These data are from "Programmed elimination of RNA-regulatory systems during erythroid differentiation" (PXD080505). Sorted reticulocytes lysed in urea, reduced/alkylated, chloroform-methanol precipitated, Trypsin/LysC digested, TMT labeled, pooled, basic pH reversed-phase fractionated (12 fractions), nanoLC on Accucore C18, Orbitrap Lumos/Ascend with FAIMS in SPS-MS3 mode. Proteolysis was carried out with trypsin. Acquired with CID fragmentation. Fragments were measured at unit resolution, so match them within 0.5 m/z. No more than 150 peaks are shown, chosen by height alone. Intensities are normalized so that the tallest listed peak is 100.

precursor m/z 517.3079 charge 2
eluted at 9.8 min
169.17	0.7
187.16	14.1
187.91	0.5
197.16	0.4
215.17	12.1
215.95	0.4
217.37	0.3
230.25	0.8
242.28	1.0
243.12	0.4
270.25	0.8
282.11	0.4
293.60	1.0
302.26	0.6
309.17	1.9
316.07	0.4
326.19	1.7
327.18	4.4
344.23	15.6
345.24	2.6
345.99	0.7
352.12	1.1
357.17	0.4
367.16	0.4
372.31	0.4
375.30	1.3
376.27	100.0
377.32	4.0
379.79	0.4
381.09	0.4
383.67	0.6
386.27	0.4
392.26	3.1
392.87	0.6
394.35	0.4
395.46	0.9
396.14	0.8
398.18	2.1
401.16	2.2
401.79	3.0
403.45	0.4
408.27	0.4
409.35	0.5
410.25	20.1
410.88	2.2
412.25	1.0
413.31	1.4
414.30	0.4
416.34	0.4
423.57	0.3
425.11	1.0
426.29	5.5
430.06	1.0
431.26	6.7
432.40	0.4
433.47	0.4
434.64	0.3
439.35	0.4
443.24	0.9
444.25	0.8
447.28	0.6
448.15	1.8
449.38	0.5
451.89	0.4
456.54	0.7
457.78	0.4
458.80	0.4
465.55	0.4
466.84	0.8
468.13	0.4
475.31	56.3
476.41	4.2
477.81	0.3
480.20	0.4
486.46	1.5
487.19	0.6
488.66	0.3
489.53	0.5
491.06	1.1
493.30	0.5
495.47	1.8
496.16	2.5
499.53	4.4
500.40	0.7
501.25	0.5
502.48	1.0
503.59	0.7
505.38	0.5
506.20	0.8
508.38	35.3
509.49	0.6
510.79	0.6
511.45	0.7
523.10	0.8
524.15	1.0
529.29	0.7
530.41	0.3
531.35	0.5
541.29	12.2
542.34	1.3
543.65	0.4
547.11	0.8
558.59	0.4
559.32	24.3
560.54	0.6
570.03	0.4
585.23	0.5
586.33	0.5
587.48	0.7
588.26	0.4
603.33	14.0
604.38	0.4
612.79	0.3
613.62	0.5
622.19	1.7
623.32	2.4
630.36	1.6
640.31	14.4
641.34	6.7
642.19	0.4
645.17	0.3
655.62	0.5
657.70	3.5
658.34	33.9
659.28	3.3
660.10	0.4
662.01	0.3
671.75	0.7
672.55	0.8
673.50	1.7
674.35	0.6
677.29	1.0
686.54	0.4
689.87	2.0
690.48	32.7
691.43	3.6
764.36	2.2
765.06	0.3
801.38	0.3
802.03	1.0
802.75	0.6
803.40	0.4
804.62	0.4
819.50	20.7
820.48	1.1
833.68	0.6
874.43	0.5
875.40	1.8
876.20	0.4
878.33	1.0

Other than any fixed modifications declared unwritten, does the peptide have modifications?
Yes, the peptide carries a TMT 6/10/11-plex tag on K7.

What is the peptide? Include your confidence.
TLESQVK(+229.16) (very high)

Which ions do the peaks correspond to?
a2+	187.16
b2+	215.17
b3-NH3+	327.18
b3+	344.23
y1+	376.27
y1+ isotope	377.32
y5++	410.25
b4+	431.26
b4+ isotope	432.40
y2+	475.31
y2+ isotope	476.41
prec-H2O++	508.38
b5-H2O+	541.29
b5-H2O+ isotope	542.34
b5+	559.32
y3+	603.33
y3+ isotope	604.38
b6-H2O+	640.31
b6+	658.34
b6+ isotope	659.28
y4+	690.48
y4+ isotope	691.43
y5+	819.50
y5+ isotope	820.48